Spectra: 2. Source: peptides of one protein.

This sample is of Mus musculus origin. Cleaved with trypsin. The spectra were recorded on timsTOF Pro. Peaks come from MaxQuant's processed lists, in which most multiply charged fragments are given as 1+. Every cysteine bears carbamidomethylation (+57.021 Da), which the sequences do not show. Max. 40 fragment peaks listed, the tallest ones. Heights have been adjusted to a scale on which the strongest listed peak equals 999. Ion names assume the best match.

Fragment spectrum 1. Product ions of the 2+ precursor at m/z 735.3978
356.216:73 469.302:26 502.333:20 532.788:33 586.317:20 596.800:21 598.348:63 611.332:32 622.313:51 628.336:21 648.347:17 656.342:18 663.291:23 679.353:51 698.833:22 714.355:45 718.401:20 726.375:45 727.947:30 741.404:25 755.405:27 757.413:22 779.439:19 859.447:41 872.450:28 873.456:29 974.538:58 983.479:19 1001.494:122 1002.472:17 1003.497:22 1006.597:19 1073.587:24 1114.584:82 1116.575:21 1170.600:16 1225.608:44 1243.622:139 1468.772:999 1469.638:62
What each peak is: 872.450 (y6) | 1001.494 (y7 +E) | 1114.584 (y8 +I) | 1243.622 (y9 +E) | 622.313 (y9++) | 356.216 (b3 +LIE) | 469.302 (b4 +I) | 598.348 (b5 +E) | 859.447 (b7 +NF) | 1073.587 (b8 +K(+86.04)) | 983.479 (y7-H2O) | 1225.608 (y9-H2O) | 873.456 (y6 13C)
Top candidate: LIEIENFK(+86.04)SYK, 0.85

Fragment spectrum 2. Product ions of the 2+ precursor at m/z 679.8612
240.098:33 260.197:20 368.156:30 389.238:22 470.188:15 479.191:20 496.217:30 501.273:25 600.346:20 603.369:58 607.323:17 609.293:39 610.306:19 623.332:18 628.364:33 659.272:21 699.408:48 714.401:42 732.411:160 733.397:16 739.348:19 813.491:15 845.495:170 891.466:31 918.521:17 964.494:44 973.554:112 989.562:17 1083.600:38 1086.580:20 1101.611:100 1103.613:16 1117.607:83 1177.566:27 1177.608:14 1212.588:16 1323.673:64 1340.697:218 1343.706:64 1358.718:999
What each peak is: 260.197 (y2 +IK) | 389.238 (y3 +E) | 603.369 (y4 +K(+86.04)) | 732.411 (y5 +E) | 845.495 (y6 +I) | 973.554 (y7 +Q) | 1101.611 (y8 +Q) | 714.401 (y5-H2O) | 1083.600 (y8-H2O) | 240.098 (b2-H2O) | 368.156 (b3-H2O) | 496.217 (b4-H2O) | 609.293 (b5-H2O) | 1358.718 (prec)
Top candidate: EQQQIEK(+86.04)EIK, 0.90

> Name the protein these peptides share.
Structural maintenance of chromosomes protein 1A (Smc1a, Q9CU62).

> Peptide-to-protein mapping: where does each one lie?
LIEIENFKSYK (6-16), EQQQIEKEIK (276-285).

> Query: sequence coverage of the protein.
Out of 1233 residues, 21; that is 2%.